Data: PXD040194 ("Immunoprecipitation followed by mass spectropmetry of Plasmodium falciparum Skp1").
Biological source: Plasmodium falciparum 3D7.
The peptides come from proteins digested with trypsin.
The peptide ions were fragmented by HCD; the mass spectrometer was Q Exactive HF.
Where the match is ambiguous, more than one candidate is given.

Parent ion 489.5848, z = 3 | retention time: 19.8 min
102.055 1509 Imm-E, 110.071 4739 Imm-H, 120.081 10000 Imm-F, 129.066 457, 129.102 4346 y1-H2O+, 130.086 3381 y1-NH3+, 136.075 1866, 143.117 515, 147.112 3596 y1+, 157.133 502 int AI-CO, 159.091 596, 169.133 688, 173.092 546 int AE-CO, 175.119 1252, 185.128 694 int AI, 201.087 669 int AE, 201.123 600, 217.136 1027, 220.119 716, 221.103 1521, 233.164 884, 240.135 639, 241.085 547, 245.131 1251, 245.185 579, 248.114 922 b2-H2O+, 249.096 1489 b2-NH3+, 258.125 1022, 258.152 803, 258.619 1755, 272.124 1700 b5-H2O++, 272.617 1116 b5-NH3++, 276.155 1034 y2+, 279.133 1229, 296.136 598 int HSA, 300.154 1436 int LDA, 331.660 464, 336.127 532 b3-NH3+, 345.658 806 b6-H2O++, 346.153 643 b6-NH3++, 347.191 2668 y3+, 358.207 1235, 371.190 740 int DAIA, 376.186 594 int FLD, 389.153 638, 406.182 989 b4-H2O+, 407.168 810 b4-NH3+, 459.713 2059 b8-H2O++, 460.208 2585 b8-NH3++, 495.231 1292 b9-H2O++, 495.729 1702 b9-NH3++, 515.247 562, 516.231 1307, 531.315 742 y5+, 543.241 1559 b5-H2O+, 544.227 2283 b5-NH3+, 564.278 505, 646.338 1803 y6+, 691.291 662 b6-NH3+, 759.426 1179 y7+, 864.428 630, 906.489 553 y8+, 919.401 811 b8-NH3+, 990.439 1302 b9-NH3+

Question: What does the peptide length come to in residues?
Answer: The peptide is 13 residues long.

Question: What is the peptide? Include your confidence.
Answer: QHSAHFLDAIAEK (confidence 0.99)

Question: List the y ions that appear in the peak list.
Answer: y1, y2, y3, y5, y6, y7 and y8.